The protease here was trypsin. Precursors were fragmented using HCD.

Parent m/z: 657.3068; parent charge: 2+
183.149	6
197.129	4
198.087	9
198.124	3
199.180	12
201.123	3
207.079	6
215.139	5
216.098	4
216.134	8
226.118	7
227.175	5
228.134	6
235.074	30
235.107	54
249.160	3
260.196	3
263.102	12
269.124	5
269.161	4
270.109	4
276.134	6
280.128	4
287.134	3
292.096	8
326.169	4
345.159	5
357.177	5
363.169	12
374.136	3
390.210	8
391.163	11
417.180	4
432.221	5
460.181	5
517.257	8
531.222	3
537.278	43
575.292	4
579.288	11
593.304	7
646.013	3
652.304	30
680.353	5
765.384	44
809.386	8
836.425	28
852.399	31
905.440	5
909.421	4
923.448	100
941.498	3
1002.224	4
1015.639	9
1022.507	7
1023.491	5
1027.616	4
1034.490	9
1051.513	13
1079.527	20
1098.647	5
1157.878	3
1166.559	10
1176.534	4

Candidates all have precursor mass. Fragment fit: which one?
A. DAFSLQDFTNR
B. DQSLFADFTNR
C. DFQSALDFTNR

C, i.e. DFQSALDFTNR. Matched b and y ions stand at 3 for A, 3 for B and 9 for C.

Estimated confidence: 99%
Assigned peaks: 198.087 (internal QS-18), 216.098 (internal QS), 235.107 (a2), 263.102 (b2), 269.124 (internal QSA-18), 276.134 (internal FQ), 287.134 (internal QSA), 363.169 (a3), 374.136 (b3-17), 390.210 (y3), 391.163 (b3), 460.181 (b4-18), 517.257 (y9-18(2+)), 531.222 (b5-18), 537.278 (y4), 652.304 (y5), 765.384 (y6), 836.425 (y7), 905.440 (y8-18), 923.448 (y8), 1034.490 (y9-17), 1051.513 (y9)
Apparently also in the isolation window: M(ox)SGVASWFQER [z=2] - 235.074 (b2), 292.096 (b3), 432.221 (y3), 579.288 (y4), 852.399 (y6), 1022.507 (y8), 1079.527 (y9), 1166.559 (y10)